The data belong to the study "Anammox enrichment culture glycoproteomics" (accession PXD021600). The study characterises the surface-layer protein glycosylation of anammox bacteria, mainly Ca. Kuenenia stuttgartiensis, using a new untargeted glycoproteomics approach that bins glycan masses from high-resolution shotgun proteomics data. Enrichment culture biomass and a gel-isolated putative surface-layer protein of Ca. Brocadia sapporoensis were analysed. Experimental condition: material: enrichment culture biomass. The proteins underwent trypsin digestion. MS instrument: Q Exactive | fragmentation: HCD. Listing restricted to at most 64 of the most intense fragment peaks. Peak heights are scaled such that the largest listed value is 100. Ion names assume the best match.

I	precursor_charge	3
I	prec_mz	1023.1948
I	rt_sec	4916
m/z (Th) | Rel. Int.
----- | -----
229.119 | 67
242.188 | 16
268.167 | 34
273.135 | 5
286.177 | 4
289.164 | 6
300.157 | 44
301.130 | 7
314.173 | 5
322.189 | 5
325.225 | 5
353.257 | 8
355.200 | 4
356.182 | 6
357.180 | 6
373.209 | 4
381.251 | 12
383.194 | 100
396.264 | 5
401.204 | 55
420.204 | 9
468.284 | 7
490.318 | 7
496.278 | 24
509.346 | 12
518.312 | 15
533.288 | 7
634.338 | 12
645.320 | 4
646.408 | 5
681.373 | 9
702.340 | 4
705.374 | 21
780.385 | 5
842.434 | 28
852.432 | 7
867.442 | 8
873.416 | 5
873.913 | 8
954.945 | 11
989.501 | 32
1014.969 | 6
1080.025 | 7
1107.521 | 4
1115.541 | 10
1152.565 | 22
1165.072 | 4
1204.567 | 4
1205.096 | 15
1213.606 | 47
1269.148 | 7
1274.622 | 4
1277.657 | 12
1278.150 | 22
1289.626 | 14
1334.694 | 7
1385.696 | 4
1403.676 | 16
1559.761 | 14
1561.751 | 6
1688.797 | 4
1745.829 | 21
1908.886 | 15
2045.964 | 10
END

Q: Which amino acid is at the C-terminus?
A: Arginine, R.

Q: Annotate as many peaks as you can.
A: 289.164 (y2); 420.204 (y3); 533.288 (y4); 634.338 (y5); 705.374 (y6); 842.434 (y7); 989.501 (y8); 1152.565 (y9); 1289.626 (y10); 645.320 (y10++); 1403.676 (y11); 702.340 (y11++); 1559.761 (y13); 780.385 (y13++); 1688.797 (y14); 1745.829 (y15); 873.416 (y15++); 1908.886 (y16); 954.945 (y16++); 2045.964 (y17); 1080.025 (y18++); 1115.541 (y19++); 1165.072 (y20++); 1213.606 (y21++); 1277.657 (y22++); 229.119 (b2); 300.157 (b3); 401.204 (b4); 1014.969 (y17-NH3++); 1205.096 (y21-NH3++); 1269.148 (y22-NH3++); 383.194 (b4-H2O); 496.278 (b5-H2O); 373.209 (a4); 242.188 (internal-IK); 268.167 (internal-PVA); 273.135 (internal-HY-CO); 286.177 (internal-IAT); 301.130 (internal-HY); 322.189 (internal-AIH); 325.225 (internal-KPV); 381.251 (internal-PVAI); 396.264 (internal-KPVA); 518.312 (internal-PVAIH); 681.373 (internal-PVAIHY); 873.913 (y15++ isotope); 1278.150 (y22++ isotope)

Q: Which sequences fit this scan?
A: DIATIKPVAIHYGEGVNHYFHATLMNR
Match probability: 0.99

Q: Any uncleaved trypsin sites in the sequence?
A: None.

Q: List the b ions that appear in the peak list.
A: b2, b3 and b4.

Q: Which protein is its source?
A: Nitrite oxidoreductase subunit A (narG, Q1PZD8, Kuenenia stuttgartiensis), residues 514 to 540.

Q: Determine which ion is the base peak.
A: The identity of the m/z 383.194 peak is b4-H2O: the first 4 residues (DIAT), charge 1+ after loss of water.